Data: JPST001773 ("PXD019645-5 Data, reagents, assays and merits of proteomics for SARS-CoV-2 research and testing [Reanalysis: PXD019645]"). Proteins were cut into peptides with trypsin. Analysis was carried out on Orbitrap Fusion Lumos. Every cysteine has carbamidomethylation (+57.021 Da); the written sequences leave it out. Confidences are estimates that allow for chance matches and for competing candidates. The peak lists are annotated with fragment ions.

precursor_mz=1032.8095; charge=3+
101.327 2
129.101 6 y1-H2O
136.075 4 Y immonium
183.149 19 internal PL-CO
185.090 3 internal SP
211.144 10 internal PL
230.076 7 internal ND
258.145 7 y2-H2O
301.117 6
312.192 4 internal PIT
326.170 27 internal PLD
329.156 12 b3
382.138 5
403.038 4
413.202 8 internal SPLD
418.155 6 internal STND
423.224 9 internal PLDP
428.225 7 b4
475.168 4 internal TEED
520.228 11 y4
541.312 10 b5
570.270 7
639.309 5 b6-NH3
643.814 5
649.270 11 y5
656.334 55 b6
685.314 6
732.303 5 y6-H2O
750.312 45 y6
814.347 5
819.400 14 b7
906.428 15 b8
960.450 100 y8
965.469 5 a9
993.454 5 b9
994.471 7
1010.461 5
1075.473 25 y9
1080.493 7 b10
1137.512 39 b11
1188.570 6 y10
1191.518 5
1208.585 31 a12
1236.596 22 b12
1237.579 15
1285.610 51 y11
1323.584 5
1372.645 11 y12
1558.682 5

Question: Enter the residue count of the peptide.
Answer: The peptide is 29 residues long.

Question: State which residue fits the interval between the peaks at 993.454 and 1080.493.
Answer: The step is 87.039; serine (S) has residue mass 87.032 and matches it.

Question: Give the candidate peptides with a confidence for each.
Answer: RGDVIDYSSSGVSTNDASPLDPITEEDEK
Match probability: 0.99

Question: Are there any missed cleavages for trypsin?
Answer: 1: after R1.

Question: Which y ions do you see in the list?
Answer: y4, y5, y6, y8, y9, y10, y11 and y12.

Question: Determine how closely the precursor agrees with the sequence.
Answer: The calculated value is m/z 1032.8091, and the resulting error is +0.4 ppm.